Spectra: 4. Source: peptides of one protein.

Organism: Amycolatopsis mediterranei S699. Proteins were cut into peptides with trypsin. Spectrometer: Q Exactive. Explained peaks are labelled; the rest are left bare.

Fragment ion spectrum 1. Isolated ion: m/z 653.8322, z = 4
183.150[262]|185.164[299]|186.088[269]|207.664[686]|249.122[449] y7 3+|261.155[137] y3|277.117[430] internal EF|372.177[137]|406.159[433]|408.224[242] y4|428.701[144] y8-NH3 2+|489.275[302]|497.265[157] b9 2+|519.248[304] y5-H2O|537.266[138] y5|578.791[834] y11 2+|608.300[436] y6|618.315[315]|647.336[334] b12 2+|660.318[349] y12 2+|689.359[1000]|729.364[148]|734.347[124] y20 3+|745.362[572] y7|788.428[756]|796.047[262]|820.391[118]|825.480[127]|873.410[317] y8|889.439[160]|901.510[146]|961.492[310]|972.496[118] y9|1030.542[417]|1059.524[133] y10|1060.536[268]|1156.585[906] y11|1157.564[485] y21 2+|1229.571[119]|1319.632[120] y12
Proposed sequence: KVAIWGNHSATQYPSVQHAEFGGK 99%

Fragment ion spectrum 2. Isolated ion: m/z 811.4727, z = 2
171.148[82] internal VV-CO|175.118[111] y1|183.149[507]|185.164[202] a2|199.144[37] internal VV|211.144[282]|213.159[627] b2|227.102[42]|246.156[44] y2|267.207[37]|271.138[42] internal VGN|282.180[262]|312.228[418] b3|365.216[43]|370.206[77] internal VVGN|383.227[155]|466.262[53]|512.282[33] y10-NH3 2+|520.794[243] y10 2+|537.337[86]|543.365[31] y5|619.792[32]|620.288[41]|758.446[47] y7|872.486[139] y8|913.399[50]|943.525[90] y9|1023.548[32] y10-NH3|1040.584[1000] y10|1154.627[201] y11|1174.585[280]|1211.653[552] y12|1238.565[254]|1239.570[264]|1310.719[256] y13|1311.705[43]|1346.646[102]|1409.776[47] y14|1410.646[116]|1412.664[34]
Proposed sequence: VLVVGNPANTNALIAR 99%

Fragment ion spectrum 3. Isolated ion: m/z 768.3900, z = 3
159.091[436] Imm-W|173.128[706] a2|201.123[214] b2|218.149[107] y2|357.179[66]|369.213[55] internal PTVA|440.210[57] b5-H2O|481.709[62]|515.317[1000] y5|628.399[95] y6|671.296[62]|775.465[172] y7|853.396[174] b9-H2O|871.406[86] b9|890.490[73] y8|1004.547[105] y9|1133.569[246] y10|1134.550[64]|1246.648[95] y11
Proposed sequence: SIADAVDQAWLENDFIPTVAK 99%

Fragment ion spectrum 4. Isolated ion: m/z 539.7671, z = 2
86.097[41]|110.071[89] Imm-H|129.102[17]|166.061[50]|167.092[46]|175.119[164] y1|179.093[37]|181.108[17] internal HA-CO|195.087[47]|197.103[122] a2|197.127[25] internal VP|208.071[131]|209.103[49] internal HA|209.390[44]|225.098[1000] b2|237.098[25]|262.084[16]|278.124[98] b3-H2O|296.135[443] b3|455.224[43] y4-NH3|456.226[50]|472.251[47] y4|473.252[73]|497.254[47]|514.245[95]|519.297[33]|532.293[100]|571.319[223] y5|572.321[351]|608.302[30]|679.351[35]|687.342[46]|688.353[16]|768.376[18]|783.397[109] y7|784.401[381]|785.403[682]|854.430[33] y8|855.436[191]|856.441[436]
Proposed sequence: SHAPDVPAER 99%

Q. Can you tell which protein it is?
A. Malate dehydrogenase (mdh, A0A9R0NYX6).

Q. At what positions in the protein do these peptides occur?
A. VLVVGNPANTNALIAR (127-142), SHAPDVPAER (143-152), KVAIWGNHSATQYPSVQHAEFGGK (181-204), SIADAVDQAWLENDFIPTVAK (205-225).

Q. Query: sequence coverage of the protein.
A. The protein has 328 residues and they cover 71 of them (22%).